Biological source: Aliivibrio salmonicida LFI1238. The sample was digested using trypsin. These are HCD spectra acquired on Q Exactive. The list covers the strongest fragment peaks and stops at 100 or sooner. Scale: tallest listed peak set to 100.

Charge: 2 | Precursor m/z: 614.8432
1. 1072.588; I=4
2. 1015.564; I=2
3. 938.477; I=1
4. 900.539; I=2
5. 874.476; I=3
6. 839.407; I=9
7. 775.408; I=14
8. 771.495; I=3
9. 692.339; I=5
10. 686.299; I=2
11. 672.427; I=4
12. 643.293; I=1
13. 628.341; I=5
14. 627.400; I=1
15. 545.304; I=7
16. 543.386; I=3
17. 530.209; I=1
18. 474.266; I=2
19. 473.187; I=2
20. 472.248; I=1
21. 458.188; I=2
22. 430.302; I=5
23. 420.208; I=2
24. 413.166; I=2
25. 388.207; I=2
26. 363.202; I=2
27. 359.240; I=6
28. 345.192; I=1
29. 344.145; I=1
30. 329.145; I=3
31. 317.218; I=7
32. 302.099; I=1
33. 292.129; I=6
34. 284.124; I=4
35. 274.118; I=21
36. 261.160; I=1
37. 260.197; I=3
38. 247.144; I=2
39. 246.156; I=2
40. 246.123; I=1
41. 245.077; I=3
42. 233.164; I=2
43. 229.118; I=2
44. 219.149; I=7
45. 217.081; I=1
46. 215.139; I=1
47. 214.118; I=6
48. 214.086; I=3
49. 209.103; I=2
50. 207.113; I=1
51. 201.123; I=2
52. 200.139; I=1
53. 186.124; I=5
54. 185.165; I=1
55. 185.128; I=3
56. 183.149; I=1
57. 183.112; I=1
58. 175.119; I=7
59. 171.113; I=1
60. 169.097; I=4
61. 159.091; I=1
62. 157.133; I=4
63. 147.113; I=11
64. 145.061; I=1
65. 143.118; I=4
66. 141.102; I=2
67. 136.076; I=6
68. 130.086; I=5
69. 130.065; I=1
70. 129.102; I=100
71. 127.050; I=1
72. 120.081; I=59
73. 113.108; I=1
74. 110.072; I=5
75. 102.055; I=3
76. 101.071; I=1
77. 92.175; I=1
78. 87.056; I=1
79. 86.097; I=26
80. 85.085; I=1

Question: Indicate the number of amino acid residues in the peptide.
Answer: Peptide length = 11 residues.

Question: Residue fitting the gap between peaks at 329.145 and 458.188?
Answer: The difference is 129.043, which corresponds to glutamate (E), residue mass 129.043.

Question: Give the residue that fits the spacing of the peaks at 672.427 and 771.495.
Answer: The interval measures 99.068 and matches valine (V), residue mass 99.068.

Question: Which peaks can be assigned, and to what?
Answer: 86.097: Imm-L/I, 102.055: Imm-E, 129.102: a1, 130.086: y1-17, 143.118: internal IG-28, 147.113: y1, 171.113: internal IG, 186.124: a2, 201.123: internal EV-28, 214.118: b2, 217.081: internal DE-28, 229.118: internal EV, 245.077: internal DE, 260.197: y2, 302.099: internal GDE, 317.218: y3, 329.145: b3, 344.145: internal DEV, 430.302: y4, 458.188: b4, 473.187: internal DEVE, 543.386: y5, 672.427: y6, 686.299: b6, 771.495: y7, 900.539: y8, 1015.564: y9, 1072.588: y10

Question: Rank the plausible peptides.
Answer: [Carbamidomethyl]-VGDEVEIIGIK [strong]

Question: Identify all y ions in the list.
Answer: y1, y2, y3, y4, y5, y6, y7, y8, y9 and y10.